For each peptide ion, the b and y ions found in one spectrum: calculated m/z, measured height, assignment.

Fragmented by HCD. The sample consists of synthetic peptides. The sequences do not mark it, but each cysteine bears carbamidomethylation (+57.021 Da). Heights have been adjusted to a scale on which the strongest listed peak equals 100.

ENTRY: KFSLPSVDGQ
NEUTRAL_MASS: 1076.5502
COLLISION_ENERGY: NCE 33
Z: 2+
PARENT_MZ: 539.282
peak_mz;Int. (%);Annotation
147.076;100;y1
204.098;61;y2
276.171;12;b2
287.173;1;b5++
319.125;26;y3
330.689;2;b6++
363.203;9;b3
418.193;7;y4
437.737;2;b8++
476.287;67;b4
505.225;7;y5
573.340;4;b5
602.278;85;y6
660.372;21;b6
715.362;4;y7
759.440;26;b7
874.467;25;b8
931.488;12;b9
//

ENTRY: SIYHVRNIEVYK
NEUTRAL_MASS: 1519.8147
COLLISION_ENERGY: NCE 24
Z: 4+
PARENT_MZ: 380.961
peak_mz;Int. (%);Annotation
147.113;16;y1
201.123;9;b2
310.176;16;y2
386.552;28;y9+++
409.245;13;y3
435.733;10;b7++
440.907;100;y10+++
461.261;4;y7++
478.602;18;y11+++
492.275;8;b8++
501.246;1;b4
510.795;32;y8++
538.287;3;y4
556.796;12;b9++
579.325;35;y9++
606.330;1;b10++
660.857;13;y10++
870.458;2;b7
//

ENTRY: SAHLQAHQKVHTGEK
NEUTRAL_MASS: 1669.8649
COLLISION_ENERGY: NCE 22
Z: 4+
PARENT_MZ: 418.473
peak_mz;Int. (%);Annotation
147.113;8;y1
159.076;14;b2
217.616;2;y4++
286.145;3;y5++
296.135;13;b3
333.177;5;y3
335.680;2;y6++
355.193;5;y9+++
373.191;8;b7++
378.872;4;y10+++
399.727;3;y7++
409.219;5;b4
413.223;24;b11+++
421.558;3;y11+++
434.225;14;y4
446.906;7;b12+++
459.253;40;y12+++
463.756;8;y8++
501.267;2;b9++
504.939;100;y13+++
508.927;34;b14+++
528.618;6;y14+++
532.286;8;y9++
537.278;2;b5
567.804;7;y10++
571.283;3;y5
608.315;3;b6
619.331;3;b11++
631.834;2;y11++
670.352;2;y6
688.376;2;y12++
//